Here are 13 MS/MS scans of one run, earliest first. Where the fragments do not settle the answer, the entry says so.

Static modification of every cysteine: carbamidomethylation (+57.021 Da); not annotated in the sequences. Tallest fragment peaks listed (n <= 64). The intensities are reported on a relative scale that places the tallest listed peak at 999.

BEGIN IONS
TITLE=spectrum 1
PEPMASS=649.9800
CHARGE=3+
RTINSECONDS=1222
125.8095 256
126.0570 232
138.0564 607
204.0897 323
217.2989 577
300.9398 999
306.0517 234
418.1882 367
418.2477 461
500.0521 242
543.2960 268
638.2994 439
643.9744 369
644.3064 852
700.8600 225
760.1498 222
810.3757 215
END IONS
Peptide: unidentified
Observed mass: 1946.918 Da

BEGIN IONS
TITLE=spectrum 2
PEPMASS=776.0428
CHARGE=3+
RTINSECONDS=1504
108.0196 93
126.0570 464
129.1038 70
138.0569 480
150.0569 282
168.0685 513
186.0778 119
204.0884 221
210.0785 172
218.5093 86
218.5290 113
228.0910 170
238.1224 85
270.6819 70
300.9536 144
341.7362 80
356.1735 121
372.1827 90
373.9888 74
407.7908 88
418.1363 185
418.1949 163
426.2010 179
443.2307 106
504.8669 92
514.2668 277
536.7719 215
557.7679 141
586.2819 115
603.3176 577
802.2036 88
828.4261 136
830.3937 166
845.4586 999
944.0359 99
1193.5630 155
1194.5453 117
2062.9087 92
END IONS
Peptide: unassigned
Observed mass: 2325.107 Da

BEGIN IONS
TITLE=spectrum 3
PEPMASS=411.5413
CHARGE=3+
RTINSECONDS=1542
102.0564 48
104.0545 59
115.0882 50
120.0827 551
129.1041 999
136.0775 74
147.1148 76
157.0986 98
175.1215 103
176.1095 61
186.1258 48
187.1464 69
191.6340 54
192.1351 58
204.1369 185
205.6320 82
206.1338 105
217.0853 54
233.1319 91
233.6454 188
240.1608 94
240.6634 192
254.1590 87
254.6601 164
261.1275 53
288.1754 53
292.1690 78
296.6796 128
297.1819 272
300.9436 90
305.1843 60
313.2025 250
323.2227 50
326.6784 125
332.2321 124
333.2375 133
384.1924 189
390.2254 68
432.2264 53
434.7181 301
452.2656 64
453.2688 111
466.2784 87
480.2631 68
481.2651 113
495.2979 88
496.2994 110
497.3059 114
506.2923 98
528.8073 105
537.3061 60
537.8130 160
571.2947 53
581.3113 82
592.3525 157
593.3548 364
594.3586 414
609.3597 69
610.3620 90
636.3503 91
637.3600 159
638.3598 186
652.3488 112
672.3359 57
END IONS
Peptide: none found
Observed mass: 1231.602 Da

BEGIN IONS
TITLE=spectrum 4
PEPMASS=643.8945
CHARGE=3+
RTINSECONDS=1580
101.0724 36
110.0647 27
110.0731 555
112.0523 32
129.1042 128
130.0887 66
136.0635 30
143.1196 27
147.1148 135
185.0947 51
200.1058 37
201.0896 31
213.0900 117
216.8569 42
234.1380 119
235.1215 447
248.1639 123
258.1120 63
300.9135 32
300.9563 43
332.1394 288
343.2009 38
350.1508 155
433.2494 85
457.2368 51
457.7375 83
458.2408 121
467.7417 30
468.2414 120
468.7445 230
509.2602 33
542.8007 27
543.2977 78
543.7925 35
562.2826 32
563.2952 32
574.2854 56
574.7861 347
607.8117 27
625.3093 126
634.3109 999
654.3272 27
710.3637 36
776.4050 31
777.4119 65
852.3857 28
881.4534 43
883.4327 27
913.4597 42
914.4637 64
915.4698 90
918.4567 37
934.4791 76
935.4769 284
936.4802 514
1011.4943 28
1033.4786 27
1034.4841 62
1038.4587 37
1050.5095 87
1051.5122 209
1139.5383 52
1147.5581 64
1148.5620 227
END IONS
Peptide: no peptide assigned
Observed mass: 1928.662 Da

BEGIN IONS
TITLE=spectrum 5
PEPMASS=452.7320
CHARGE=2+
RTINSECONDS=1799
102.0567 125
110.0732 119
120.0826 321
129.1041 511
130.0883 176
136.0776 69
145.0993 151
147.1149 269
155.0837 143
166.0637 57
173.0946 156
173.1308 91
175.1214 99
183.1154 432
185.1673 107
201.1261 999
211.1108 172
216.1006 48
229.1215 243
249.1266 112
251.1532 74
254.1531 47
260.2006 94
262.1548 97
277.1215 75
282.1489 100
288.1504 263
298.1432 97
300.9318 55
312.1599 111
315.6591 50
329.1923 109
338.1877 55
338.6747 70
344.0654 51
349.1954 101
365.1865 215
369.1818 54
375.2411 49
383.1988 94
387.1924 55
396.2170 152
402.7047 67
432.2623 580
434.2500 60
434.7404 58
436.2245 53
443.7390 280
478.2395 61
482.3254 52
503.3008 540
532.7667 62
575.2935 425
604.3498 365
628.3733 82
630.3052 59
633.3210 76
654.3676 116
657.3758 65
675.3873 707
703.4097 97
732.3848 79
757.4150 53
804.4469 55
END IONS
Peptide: EVTPEAMK [fairly confident]
Formula: C38H65N9O14S; Protein: TetR family transcriptional regulator (RAK27_01390, A0AAW9K1M7); Species: Carnobacterium maltaromaticum; Observed mass: 903.449 Da; Order taken from the database: E1-V2, A6-M7
Peak assignments: a1 at 102.0567 | y1-18 at 129.1041 | y1-17 at 130.0883 | y1 at 147.1149 | a2 at 201.1261 | b2-18 at 211.1108 | b2 at 229.1215 | y5^2+ at 288.1504 | internal-PEA at 298.1432 | b3-18 at 312.1599 | y6^2+ at 338.6747 | y3 at 349.1954 | y4 at 478.2395 | y5 at 575.2935
Further peaks fit a co-eluting peptide: EVATAGLSR, charge 2, m/z 452.26; its peaks: y1 at 175.1214 | y2 at 262.1548 | y3 at 375.2411 | y4 at 432.2623 | y5 at 503.3008 | y6 at 604.3498 | y7 at 675.3873

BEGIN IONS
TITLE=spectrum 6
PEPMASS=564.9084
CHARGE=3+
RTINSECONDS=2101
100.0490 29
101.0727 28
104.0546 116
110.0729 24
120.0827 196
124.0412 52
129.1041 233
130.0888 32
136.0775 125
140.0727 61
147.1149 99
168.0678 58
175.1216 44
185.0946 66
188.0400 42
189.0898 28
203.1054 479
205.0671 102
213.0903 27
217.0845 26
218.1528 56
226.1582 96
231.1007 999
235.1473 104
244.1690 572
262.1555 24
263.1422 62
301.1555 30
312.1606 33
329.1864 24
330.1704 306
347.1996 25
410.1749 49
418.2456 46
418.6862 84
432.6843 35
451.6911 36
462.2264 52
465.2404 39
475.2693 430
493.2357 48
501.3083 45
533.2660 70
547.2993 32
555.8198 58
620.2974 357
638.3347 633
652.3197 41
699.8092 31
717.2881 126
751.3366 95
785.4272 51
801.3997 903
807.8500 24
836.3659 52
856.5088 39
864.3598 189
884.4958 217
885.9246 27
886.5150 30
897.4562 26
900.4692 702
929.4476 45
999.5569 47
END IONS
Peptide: unknown
Observed mass: 1691.703 Da

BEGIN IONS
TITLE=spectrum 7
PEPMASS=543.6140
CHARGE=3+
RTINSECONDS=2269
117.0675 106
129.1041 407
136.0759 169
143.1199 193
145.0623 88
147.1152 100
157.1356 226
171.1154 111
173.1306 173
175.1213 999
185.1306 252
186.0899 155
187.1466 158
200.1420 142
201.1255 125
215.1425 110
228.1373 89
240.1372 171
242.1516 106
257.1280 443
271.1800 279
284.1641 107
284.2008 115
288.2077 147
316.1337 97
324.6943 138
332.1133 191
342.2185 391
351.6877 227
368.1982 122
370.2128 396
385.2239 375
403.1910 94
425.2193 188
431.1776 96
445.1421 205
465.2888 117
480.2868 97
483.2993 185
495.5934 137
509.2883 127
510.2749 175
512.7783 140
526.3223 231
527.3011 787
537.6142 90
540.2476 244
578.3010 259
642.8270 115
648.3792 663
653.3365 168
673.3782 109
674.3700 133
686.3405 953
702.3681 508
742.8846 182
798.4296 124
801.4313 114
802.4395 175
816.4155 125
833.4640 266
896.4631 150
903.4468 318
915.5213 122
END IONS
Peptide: not identified
Observed mass: 1627.820 Da

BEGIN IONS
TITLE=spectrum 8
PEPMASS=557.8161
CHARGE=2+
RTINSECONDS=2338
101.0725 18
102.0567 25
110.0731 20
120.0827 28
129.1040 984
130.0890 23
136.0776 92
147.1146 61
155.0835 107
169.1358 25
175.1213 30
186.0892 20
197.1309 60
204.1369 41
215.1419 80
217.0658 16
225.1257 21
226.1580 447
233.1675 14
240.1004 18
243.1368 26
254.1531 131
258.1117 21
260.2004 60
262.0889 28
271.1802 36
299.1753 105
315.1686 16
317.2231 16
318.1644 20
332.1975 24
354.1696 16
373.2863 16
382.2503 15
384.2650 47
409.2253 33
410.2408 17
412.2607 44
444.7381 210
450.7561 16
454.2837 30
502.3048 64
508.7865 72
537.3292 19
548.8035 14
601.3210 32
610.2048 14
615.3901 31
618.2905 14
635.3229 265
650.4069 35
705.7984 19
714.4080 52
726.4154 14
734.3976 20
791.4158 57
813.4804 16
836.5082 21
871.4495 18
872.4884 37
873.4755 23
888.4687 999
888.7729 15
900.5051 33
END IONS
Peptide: EIEQLGIQGK [fairly confident]
Formula: C48H83N13O17; Protein: Ribosomal RNA large subunit methyltransferase H (rlmH, A0AAW9K526); Species: Carnobacterium maltaromaticum; Observed mass: 1113.618 Da; Order taken from the database: E1-I2, E3-Q4, G6-I7
Peak assignments: imm. Q at 101.0725 | a1 at 102.0567 | y1-18 at 129.1040 | y1-17 at 130.0890 | y1 at 147.1146 | y2 at 204.1369 | a2 at 215.1419 | b2-18 at 225.1257 | b2 at 243.1368 | y3-17 at 315.1686 | y3 at 332.1975 | b3-18 at 354.1696 | y5 at 502.3048 | y6 at 615.3901 | y8 at 872.4884

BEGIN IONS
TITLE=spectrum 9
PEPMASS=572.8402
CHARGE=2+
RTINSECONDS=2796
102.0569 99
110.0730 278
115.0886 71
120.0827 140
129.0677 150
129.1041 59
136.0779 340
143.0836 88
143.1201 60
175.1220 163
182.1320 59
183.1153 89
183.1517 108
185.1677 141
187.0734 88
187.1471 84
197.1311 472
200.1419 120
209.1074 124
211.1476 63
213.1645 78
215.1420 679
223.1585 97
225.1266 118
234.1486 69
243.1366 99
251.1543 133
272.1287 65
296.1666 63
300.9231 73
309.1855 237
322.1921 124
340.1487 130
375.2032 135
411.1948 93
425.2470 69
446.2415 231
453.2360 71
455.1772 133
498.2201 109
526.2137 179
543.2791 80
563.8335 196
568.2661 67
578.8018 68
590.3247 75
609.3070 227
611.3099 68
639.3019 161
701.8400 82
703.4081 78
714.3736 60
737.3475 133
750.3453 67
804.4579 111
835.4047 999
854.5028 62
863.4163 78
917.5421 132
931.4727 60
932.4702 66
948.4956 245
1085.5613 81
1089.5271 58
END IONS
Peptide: QVLTLNELSK [fairly confident]
Formula: C50H89N13O17; Protein: Replication protein RepB (BN424_pb0002, A0A1Z5AXF0); Species: Carnobacterium maltaromaticum; Observed mass: 1143.666 Da; Order taken from the database: Q1-V2, N6-L8, S9-K10
Peak assignments: imm. E at 102.0569 | y1-18 at 129.1041 | a2 at 200.1419 | y2 at 234.1486 | b4-17 at 425.2470 | parent-18^2+ at 563.8335 | y5 at 590.3247 | y6 at 703.4081 | y7 at 804.4579 | y8 at 917.5421
Further peaks fit a co-eluting peptide: EIADMAHLPEYAAER, charge 3, m/z 572.61; its peaks: y1 at 175.1220 | b2 at 243.1366 | y3 at 375.2032 | y4 at 446.2415 | y5 at 609.3070 | y7 at 835.4047 | y8 at 948.4956

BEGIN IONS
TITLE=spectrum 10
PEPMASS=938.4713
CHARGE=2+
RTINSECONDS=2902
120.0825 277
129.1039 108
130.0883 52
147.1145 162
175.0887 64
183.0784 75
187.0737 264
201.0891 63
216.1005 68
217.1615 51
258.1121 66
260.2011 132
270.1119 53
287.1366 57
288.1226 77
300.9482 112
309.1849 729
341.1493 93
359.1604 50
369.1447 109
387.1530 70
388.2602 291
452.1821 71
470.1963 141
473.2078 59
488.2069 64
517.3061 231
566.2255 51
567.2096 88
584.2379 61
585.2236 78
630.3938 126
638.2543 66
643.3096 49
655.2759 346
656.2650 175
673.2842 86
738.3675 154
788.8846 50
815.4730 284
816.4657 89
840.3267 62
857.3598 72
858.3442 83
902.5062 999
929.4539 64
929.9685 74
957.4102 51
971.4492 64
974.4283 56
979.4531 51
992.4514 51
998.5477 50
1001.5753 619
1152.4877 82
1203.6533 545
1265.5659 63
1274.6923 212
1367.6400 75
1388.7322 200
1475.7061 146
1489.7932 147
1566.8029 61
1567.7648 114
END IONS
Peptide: no reliable match
Observed mass: 1874.928 Da

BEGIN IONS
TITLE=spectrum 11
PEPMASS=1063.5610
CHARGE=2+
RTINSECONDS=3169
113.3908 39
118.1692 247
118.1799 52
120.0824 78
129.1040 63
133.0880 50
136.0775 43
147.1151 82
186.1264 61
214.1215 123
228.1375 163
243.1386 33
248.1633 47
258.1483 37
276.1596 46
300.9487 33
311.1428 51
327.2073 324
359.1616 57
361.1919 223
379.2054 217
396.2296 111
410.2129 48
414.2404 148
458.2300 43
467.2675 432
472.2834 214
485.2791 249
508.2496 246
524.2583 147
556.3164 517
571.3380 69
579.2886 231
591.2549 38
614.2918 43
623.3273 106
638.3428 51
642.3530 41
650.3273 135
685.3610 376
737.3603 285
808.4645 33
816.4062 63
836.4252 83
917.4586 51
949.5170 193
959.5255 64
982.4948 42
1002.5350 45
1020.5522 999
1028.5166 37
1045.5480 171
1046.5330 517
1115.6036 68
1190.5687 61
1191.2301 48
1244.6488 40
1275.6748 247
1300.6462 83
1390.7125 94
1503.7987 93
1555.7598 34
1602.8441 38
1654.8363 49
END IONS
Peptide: NVFYVIDPASPDYQKLEK [confident]
Formula: C99H148N22O30; Protein: CDP-glycerol glycerophosphotransferase family protein (RAK27_01415, A0AAW9JLN7); Species: Carnobacterium maltaromaticum; Observed mass: 2125.107 Da; Order taken from the database: N1-V2, P8-S10, P11-D12, Y13-L16
Peak assignments: imm. F at 120.0824 | y1-18 at 129.1040 | imm. Y at 136.0775 | y1 at 147.1151 | a2 at 186.1264 | b2 at 214.1215 | y2-18 at 258.1483 | y2 at 276.1596 | b3 at 361.1919 | internal-VFY at 410.2129 | b4 at 524.2583 | b5 at 623.3273 | y11^2+ at 638.3428 | y6 at 808.4645 | y8-18 at 1002.5350 | y8 at 1020.5522 | y11 at 1275.6748 | b12-18 at 1300.6462 | y12 at 1390.7125 | y13 at 1503.7987 | y14 at 1602.8441

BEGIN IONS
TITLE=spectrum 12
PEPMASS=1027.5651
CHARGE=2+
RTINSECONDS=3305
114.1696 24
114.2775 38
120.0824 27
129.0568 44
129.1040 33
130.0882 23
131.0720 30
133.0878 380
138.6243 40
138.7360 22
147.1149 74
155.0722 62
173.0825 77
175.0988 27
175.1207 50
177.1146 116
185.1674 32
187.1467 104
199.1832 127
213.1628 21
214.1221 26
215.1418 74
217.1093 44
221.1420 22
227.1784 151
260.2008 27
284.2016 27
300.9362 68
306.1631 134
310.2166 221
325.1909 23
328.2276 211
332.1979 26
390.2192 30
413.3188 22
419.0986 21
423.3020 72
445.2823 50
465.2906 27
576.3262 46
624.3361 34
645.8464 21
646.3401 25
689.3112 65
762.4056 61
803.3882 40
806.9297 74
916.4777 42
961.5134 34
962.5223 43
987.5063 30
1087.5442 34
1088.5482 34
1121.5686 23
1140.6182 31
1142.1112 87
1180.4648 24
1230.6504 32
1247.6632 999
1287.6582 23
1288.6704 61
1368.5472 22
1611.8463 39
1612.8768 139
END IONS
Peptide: no confident match
Observed mass: 2053.116 Da

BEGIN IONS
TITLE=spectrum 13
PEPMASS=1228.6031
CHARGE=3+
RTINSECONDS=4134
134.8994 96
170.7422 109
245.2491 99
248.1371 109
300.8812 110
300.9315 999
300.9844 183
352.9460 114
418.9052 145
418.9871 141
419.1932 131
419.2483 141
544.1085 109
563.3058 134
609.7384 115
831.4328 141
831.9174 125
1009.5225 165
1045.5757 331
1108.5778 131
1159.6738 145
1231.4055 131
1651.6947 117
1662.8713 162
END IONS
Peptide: no peptide assigned
Observed mass: 3682.787 Da

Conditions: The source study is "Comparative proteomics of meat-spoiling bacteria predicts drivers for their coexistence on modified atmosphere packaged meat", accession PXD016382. Sample details: material: bacterial cells; medium: meat simulation medium; time: exponential growth phase. Protease: trypsin. Data were collected with HCD fragmentation on Q Exactive HF-X.